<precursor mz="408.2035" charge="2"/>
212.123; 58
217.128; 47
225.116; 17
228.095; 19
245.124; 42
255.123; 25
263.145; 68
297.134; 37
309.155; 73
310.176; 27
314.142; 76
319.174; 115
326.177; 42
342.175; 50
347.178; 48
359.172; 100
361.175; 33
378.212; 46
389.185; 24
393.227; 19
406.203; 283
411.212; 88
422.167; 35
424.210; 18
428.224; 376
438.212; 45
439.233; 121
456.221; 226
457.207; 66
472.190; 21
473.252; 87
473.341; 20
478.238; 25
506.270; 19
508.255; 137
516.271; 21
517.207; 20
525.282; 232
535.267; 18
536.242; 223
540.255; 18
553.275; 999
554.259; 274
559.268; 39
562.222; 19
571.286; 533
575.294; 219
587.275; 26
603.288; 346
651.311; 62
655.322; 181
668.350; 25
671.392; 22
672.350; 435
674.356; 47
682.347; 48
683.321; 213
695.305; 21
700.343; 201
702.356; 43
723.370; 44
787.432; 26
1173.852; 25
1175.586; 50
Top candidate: FPPPNFP
Probability: 0.98
Formula: C42H54N8O9; Monoisotopic mass: 814.4014 Da; Share of listed intensity explained: 51%; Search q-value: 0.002; Precursor neutral mass: 814.392 Da
Ion assignments: 553.275: b5; 571.286: y5; 672.350: a6; 554.259: y5-NH3; 525.282: a5; 456.221: y4-H2O; 683.321: b6-NH3; 700.343: b6; 439.233: b4; 359.172: y3-H2O; 309.155: int PPN; 457.207: y4-NH3; 651.311: y6-NH3; 535.267: b5-H2O

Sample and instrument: Origin (species): Sus scrofa domesticus. Recorded for this sample: material: wound fluid from dressing; time: 24 hours post infection (day 1); extract: endogenous peptides (30 kDa filtrate). Enzymatic digestion was performed using trypsin. The instrument was timsTOF HT.